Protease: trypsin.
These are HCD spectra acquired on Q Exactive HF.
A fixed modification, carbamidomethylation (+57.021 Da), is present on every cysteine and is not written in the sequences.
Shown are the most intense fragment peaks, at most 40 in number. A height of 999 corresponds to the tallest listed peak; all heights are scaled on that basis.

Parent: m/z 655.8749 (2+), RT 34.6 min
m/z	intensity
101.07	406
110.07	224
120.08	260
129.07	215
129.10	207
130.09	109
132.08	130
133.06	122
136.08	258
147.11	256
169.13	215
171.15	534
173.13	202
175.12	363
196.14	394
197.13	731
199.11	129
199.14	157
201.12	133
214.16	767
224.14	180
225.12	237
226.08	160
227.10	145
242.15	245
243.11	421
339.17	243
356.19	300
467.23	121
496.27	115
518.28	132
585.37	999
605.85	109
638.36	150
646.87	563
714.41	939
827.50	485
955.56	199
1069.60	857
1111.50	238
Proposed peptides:
1. QINQIEPSLIR (very strong)
Mods: none
Chemical formula: C57H99N17O18
Calculated monoisotopic mass: 1309.7354 Da
Precursor error: -0.1 ppm
Explained intensity: 63%
Residues the ladder does not order: Q1-I2, P7-I10
What each peak is:
a1: 101.07
SL-CO internal: 173.13
y1: 175.12
EP-CO internal: 199.11
SL internal: 201.12
a2: 214.16
b2-H2O: 224.14
b2-NH3: 225.12
EP internal: 227.10
b2: 242.15
NQ internal: 243.11
b3-NH3: 339.17
b3: 356.19
b4-NH3: 467.23
y5: 585.37
p-H2O^2: 646.87
y6: 714.41
y7: 827.50
y8: 955.56
y9: 1069.60